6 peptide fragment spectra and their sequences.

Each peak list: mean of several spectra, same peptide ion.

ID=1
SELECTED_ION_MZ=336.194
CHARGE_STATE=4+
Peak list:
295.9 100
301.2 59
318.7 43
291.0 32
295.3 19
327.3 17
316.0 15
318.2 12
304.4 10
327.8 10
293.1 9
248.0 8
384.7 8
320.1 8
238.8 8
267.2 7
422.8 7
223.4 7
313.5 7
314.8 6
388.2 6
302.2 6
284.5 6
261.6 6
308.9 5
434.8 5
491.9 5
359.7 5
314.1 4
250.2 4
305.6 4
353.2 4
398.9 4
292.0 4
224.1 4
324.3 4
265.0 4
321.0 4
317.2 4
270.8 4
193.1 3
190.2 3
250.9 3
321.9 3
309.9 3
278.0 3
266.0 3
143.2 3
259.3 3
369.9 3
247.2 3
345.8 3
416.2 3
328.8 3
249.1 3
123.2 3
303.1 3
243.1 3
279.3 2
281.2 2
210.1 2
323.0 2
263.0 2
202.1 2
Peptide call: AACLLPKLDELR
Probability: 85%
Lower-ranked matches: none found
Monoisotopic mass: 1340.7486 Da | Share of listed intensity explained: 6%
Assignments: 291.0 y_7³⁺

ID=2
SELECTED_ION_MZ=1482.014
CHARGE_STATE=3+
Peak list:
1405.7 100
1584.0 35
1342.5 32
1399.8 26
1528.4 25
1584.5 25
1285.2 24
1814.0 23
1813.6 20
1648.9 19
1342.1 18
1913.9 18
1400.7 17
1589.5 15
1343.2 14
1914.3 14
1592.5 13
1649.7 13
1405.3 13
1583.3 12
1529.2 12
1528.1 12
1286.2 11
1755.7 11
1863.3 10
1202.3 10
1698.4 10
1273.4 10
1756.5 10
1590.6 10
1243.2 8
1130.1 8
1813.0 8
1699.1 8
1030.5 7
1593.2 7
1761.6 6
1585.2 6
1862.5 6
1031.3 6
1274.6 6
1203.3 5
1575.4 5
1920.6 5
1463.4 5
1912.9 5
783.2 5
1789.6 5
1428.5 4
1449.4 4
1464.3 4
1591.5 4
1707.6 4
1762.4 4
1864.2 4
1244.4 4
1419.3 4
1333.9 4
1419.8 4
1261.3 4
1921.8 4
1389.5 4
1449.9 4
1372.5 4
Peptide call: ETPSGFTVDDVIQTGVDNPGHPFIMTVGC(+57.02)VAGDEESYEVFK
Probability: 90%
Lower-ranked matches: none found
Monoisotopic mass: 4443.0199 Da | Share of listed intensity explained: 52%
Assignments: 1030.5 y_8; 1031.3 y_8 13C; 1202.3 y_10; 1203.3 y_10 13C; 1273.4 y_11; 1274.6 y_11 13C; 1285.2 y_23²⁺; 1342.5 y_24²⁺; 1389.5 b_13; 1399.8 y_25²⁺; 1405.7 y_39³⁺; 1419.3 b_27-H2O²⁺; 1428.5 b_27²⁺; 1449.4 y_26²⁺; 1528.4 y_28²⁺; 1583.3 y_29-H2O²⁺; 1589.5 y_14; 1590.6 y_14 13C; 1592.5 y_29²⁺; 1648.9 y_30²⁺; 1698.4 y_31²⁺; 1755.7 y_32²⁺; 1789.6 y_16; 1813.6 y_33²⁺; 1863.3 y_34²⁺

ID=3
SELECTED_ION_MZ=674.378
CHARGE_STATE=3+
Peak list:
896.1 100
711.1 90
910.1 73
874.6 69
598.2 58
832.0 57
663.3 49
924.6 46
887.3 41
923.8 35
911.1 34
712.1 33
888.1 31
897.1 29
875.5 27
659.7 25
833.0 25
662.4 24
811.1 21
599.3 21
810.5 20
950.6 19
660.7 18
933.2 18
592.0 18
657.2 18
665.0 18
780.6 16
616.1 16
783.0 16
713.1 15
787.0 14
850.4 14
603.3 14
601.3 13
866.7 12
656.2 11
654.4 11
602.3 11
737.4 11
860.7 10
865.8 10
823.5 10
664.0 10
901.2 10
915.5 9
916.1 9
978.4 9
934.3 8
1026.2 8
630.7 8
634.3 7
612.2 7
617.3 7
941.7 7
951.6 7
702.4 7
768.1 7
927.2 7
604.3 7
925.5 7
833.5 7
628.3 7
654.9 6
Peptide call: NVQCRPTQVQLRPVQVR
Probability: 99%
Lower-ranked matches: none found
Monoisotopic mass: 2020.1112 Da | Share of listed intensity explained: 22%
Assignments: 598.2 y_5; 599.3 y_5 13C; 601.3 b_5; 612.2 y_10²⁺; 634.3 b_11²⁺; 662.4 y_11²⁺; 711.1 y_12²⁺; 810.5 b_14²⁺; 874.6 b_15²⁺

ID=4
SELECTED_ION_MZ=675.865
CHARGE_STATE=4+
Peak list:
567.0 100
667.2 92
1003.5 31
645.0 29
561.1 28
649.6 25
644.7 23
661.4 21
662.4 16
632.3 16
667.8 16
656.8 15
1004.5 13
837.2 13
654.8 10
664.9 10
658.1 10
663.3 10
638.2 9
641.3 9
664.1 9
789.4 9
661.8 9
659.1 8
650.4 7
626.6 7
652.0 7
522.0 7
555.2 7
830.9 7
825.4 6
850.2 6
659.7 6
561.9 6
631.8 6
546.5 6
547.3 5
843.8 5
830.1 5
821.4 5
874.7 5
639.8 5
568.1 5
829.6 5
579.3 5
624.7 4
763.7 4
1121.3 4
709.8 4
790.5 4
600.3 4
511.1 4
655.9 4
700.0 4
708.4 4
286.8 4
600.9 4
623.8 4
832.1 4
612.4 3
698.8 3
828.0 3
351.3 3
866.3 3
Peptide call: SVTSREEVDVRREDLVEEIKRR
Probability: 90%
Lower-ranked matches: none found
Monoisotopic mass: 2699.4315 Da | Share of listed intensity explained: 39%
Assignments: 567.0 y_13³⁺; 632.3 a_6 or y_15-H2O³⁺; 638.2 y_15³⁺; 667.2 b_17³⁺; 789.4 b_7; 790.5 b_7 13C; 830.1 b_14²⁺; 1003.5 b_9; 1004.5 b_9 13C

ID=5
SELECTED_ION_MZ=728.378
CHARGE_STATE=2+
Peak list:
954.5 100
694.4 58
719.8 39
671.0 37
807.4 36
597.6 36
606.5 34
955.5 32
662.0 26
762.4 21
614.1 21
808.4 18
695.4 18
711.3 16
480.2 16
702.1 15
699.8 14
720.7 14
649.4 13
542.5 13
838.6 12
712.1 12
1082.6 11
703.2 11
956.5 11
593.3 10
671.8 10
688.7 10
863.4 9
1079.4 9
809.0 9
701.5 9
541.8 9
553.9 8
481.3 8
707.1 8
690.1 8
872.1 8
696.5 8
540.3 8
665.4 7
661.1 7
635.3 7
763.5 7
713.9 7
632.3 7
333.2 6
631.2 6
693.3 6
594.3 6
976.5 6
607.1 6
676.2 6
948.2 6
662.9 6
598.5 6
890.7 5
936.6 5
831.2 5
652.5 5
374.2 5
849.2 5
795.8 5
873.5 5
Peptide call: DEEKFITIFGTR
Probability: 99%
Lower-ranked matches: none found
Monoisotopic mass: 1454.7405 Da | Share of listed intensity explained: 58%
Assignments: 333.2 y_3; 374.2 b_3; 480.2 y_4; 541.8 y_9²⁺; 593.3 y_5; 606.5 y_10²⁺; 631.2 b_5-H2O; 632.3 b_5-NH3; 649.4 b_5; 662.0 y_11-H2O²⁺; 671.0 y_11²⁺; 694.4 y_6; 695.4 y_6 13C; 719.8 prec-H2O²⁺; 762.4 b_6; 763.5 b_6 13C; 807.4 y_7; 808.4 y_7 13C; 863.4 b_7; 936.6 y_8-H2O; 954.5 y_8; 955.5 y_8 13C; 976.5 b_8; 1082.6 y_9

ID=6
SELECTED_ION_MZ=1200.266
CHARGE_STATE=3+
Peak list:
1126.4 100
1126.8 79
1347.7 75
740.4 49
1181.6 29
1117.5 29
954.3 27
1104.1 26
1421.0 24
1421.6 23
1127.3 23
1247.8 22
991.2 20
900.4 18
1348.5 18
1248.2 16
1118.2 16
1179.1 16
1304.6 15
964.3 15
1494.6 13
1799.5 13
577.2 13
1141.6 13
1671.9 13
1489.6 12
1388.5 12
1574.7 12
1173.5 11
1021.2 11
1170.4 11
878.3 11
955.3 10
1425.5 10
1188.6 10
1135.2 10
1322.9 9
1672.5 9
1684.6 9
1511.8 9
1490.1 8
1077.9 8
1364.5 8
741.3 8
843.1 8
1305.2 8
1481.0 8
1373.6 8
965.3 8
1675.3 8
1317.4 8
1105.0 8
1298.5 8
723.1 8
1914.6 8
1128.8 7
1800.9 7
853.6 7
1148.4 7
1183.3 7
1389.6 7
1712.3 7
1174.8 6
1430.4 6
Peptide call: Q(-17.03)ILLGIQELLNEPNIQDPAQAEAYTIYC(+57.02)QNR
Probability: 99%
Lower-ranked matches: none found
Monoisotopic mass: 3597.7773 Da | Share of listed intensity explained: 55%
Assignments: 577.2 y_4; 740.4 y_5; 741.3 y_5 13C; 843.1 y_14²⁺; 853.6 y_6; 878.3 b_8; 900.4 y_15²⁺ or b_16²⁺; 954.3 y_7; 955.3 y_7 13C; 964.3 y_16²⁺; 1021.2 y_17²⁺; 1077.9 y_18²⁺; 1117.5 y_8; 1126.4 y_19²⁺; 1141.6 b_21²⁺; 1170.4 y_9-H2O; 1188.6 y_9; 1248.2 y_21²⁺; 1304.6 y_22²⁺; 1317.4 y_10; 1347.7 b_12; 1348.5 b_12 13C; 1373.6 b_25²⁺; 1388.5 y_11; 1389.6 y_11 13C; 1425.5 y_24²⁺; 1430.4 b_26²⁺; 1489.6 y_25²⁺; 1511.8 b_27²⁺; 1574.7 y_27²⁺; 1671.9 b_15; 1684.6 y_14

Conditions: The material is from Homo sapiens. Precursors were fragmented using CID. Fragment masses are of low resolution, good to about 0.5 m/z.